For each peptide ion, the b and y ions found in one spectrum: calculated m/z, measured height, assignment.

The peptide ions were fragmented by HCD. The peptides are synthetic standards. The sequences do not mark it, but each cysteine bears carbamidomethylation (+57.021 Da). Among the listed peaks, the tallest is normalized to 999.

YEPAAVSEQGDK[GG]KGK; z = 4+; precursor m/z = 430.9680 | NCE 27
• 204.134 / 30 "y2"
• 293.113 / 280 "b2"
• 373.711 / 60 "y6^2"
• 390.166 / 40 "b3"
• 437.741 / 130 "y7^2"
• 461.203 / 100 "b4"
• 476.920 / 619 "y13^3"
• 502.262 / 100 "y8^2"
• 532.240 / 380 "b5"
• 545.778 / 999 "y9^2"
• 574.367 / 60 "y4"
• 595.312 / 270 "y10^2"
• 630.831 / 370 "y11^2"
• 666.349 / 360 "y12^2"
• 689.394 / 50 "y5"
• 746.416 / 120 "y6"
• 874.474 / 30 "y7"
• 1090.549 / 30 "y9"

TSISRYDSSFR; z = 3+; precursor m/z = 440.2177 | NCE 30
• 175.119 / 80 "y1"
• 189.087 / 110 "b2"
• 322.187 / 20 "y2"
• 409.219 / 30 "y3"
• 465.725 / 30 "y7^2"
• 496.251 / 180 "y4"
• 509.241 / 649 "y8^2"
• 565.783 / 999 "y9^2"
• 609.299 / 829 "y10^2"
• 611.278 / 40 "y5"
• 774.342 / 60 "y6"

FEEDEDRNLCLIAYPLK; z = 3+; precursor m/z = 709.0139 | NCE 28
• 147.113 / 50 "y1"
• 260.197 / 20 "y2"
• 277.118 / 370 "b2"
• 357.250 / 290 "y3"
• 406.161 / 40 "b3"
• 489.278 / 20 "y8^2"
• 518.204 / 40 "b8^2"
• 520.313 / 110 "y4"
• 521.188 / 10 "b4"
• 574.746 / 40 "b9^2"
• 591.350 / 180 "y5"
• 654.762 / 50 "b10^2"
• 680.892 / 50 "y11^2"
• 704.434 / 170 "y6"
• 711.304 / 30 "b11^2"
• 738.406 / 80 "y12^2"
• 802.927 / 120 "y13^2"
• 817.518 / 130 "y7"
• 860.440 / 230 "y14^2"
• 924.962 / 999 "y15^2"
• 977.549 / 90 "y8"
• 989.483 / 270 "y16^2"
• 989.964 / 260 "b16^2"
• 1035.401 / 60 "b8"
• 1148.485 / 50 "b9"
• 1308.516 / 20 "b10"
• 1421.600 / 20 "b11"

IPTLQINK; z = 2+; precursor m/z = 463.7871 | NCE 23
• 147.113 / 10 "y1"
• 211.144 / 70 "b2"
• 261.156 / 20 "y2"
• 312.192 / 20 "b3"
• 358.719 / 20 "y6^2"
• 407.245 / 999 "y7^2"
• 502.298 / 70 "y4"
• 553.334 / 20 "b5"
• 615.382 / 40 "y5"
• 666.419 / 10 "b6"
• 716.430 / 170 "y6"
• 780.461 / 10 "b7"
• 813.483 / 240 "y7"

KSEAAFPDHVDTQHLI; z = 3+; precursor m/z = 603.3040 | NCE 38
• 132.102 / 214 "y1"
• 173.092 / 107 "b3^2"
• 216.134 / 321 "b2"
• 245.186 / 642 "y2"
• 345.177 / 214 "b3"
• 382.245 / 678 "y3"
• 416.214 / 285 "b4"
• 481.756 / 214 "y8^2"
• 487.251 / 607 "b5"
• 492.233 / 820 "b9^2"
• 541.767 / 250 "b10^2"
• 587.796 / 178 "y10^2"
• 599.280 / 749 "b11^2"
• 611.351 / 143 "y5"
• 634.320 / 999 "b6"
• 649.804 / 535 "b12^2"
• 661.330 / 71 "y11^2"
• 713.833 / 428 "b13^2"
• 726.378 / 500 "y6"
• 782.363 / 107 "b14^2"
• 825.446 / 178 "y7"
• 846.399 / 785 "b8"
• 962.505 / 214 "y8"
• 983.458 / 214 "b9"
• 1077.532 / 107 "y9"
• 1174.585 / 321 "y10"
• 1426.660 / 71 "b13"

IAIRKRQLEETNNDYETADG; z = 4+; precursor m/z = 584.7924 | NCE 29
• 185.128 / 20 "b2"
• 191.066 / 490 "y2"
• 262.103 / 30 "y3"
• 363.151 / 20 "y4"
• 446.933 / 20 "b11^3"
• 484.948 / 20 "b12^3"
• 490.330 / 10 "b8^2"
• 522.962 / 30 "b13^3"
• 554.851 / 60 "b9^2"
• 561.304 / 450 "b14^3"
• 615.659 / 30 "b15^3"
• 619.372 / 100 "b10^2"
• 658.673 / 40 "b16^3"
• 669.896 / 80 "b11^2"
• 692.355 / 60 "b17^3"
• 716.034 / 10 "b18^3"
• 726.918 / 280 "b12^2"
• 783.939 / 120 "b13^2"
• 841.453 / 999 "b14^2"
• 922.984 / 300 "b15^2"
• 987.506 / 270 "b16^2"
• 1038.029 / 20 "b17^2"

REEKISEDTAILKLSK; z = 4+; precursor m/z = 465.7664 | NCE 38
• 147.113 / 460 "y1"
• 234.145 / 999 "y2"
• 238.166 / 40 "y4^2"
• 272.148 / 30 "b4^2"
• 286.151 / 250 "b2"
• 294.708 / 90 "y5^2"
• 328.690 / 270 "b5^2"
• 347.229 / 899 "y3"
• 351.250 / 30 "y6^2"
• 363.512 / 10 "b9^3"
• 372.206 / 90 "b6^2"
• 386.768 / 40 "y7^2"
• 415.194 / 569 "b3"
• 436.727 / 180 "b7^2"
• 437.292 / 30 "y8^2"
• 475.324 / 549 "y4"
• 494.241 / 330 "b8^2"
• 494.806 / 20 "y9^2"
• 543.289 / 909 "b4"
• 544.765 / 150 "b9^2"
• 559.327 / 10 "y10^2"
• 580.283 / 150 "b10^2"
• 588.408 / 470 "y5"
• 602.843 / 30 "y11^2"
• 636.825 / 20 "b11^2"
• 656.373 / 120 "b5"
• 701.492 / 150 "y6"
• 743.405 / 40 "b6"
• 757.415 / 10 "b13^2"
• 772.529 / 90 "y7"
• 872.447 / 70 "b7"
• 987.474 / 70 "b8"
• 988.604 / 50 "y9"
• 1159.559 / 60 "b10"
• 1272.643 / 20 "b11"

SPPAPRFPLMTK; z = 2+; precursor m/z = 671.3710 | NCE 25
• 147.113 / 500 "y1"
• 185.092 / 549 "b2"
• 248.160 / 440 "y2"
• 282.145 / 120 "b3"
• 353.182 / 220 "b4"
• 379.201 / 160 "y3"
• 482.274 / 90 "b9^2"
• 547.794 / 110 "b10^2"
• 579.329 / 829 "y10^2"
• 598.318 / 250 "b11^2"
• 606.336 / 130 "b6"
• 627.855 / 549 "y11^2"
• 736.406 / 60 "y6"
• 753.404 / 80 "b7"
• 963.541 / 190 "b9"
• 989.560 / 280 "y8"
• 1060.597 / 100 "y9"
• 1094.582 / 470 "b10"
• 1157.650 / 999 "y10"
• 1195.629 / 250 "b11"

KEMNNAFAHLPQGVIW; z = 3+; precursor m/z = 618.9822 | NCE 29
• 205.097 / 779 "y1"
• 318.181 / 330 "y2"
• 344.658 / 10 "b6^2"
• 522.240 / 60 "b9^2"
• 578.782 / 90 "b10^2"
• 617.271 / 20 "b5"
• 627.308 / 30 "b11^2"
• 688.308 / 20 "b6"
• 691.338 / 100 "b12^2"
• 719.848 / 569 "b13^2"
• 769.383 / 999 "b14^2"
• 825.925 / 410 "b15^2"
• 835.377 / 10 "b7"
• 906.414 / 30 "b8"
• 1043.473 / 50 "b9"
• 1156.557 / 210 "b10"

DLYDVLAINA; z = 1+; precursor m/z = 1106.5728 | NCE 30
• 204.098 / 120 "y2"
• 229.118 / 410 "b2"
• 317.182 / 60 "y3"
• 392.182 / 390 "b3"
• 507.209 / 999 "b4"
• 606.277 / 689 "b5"
• 719.361 / 390 "b6"
• 790.398 / 480 "b7"

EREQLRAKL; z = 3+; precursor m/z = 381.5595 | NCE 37
• 132.102 / 699 "y1"
• 260.197 / 60 "y2"
• 286.151 / 390 "b2"
• 331.234 / 60 "y3"
• 406.722 / 999 "b6^2"
• 415.194 / 340 "b3"
• 442.241 / 519 "b7^2"
• 487.335 / 190 "y4"
• 506.288 / 420 "b8^2"
• 543.252 / 589 "b4"
• 600.419 / 80 "y5"
• 656.336 / 380 "b5"